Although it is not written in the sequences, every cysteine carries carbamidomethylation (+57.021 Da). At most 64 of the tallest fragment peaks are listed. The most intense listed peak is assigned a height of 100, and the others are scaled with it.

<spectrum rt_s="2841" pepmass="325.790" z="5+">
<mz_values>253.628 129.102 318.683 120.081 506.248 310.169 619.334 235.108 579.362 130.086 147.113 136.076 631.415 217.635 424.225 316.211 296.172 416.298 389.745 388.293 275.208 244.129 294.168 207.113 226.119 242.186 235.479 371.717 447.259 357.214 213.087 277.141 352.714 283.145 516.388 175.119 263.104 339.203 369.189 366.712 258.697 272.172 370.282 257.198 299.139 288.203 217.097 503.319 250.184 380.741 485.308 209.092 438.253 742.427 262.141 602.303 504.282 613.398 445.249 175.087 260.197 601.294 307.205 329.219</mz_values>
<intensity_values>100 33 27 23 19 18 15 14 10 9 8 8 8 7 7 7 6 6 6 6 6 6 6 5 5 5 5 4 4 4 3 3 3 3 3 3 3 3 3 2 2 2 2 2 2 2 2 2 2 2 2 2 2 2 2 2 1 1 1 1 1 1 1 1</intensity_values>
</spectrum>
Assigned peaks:
147.113 y1
275.208 y2
388.293 y3
516.388 y4
258.697 y4 2+
631.415 y5
316.211 y5 2+
389.745 y6 2+
447.259 y7 2+
294.168 b2
506.248 b4
253.628 b4 2+
619.334 b5
310.169 b5 2+
207.113 b5 3+
366.712 b6 2+
424.225 b7 2+
129.102 y1-H2O
130.086 y1-NH3
257.198 y2-H2O
370.282 y3-H2O
250.184 y4-NH3 2+
613.398 y5-H2O
307.205 y5-H2O 2+
380.741 y6-H2O 2+
438.253 y7-H2O 2+
277.141 b2-NH3
602.303 b5-NH3
213.087 PD internal
235.108 DF-CO internal
242.186 KL internal
244.129 DK internal
263.104 DF internal
357.214 DKL internal
369.189 RPD internal
485.308 DKLK internal
504.282 FDKL internal
120.081 imm. F
Candidate: HRPDLIDFDKLKK (secure)
PTMs: none
Monoisotopic mass: 1623.9097 Da
Intensity explained: 75%
Backbone bonds with an ion: 10 of 12
Source protein: Spectrin beta chain, non-erythrocytic 1 (SPTBN1, Q01082)
Residues: 215-227
Measured neutral mass: 1623.914 Da
Residues the ladder does not order: H1-R2, P3-D4

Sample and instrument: The biological material was derived from Homo sapiens. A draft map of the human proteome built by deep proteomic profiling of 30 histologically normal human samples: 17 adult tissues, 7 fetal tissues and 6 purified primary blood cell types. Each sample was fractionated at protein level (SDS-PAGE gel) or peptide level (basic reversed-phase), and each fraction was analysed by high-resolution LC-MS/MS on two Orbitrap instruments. Experimental condition: clinical group: histologically normal; time: fetal; material: liver; extract: basic reversed-phase peptide fractionation; method: basic reversed-phase fractionation, LTQ Orbitrap Elite; fraction: 16. enzyme=trypsin. The technique used to fragment the peptides was HCD.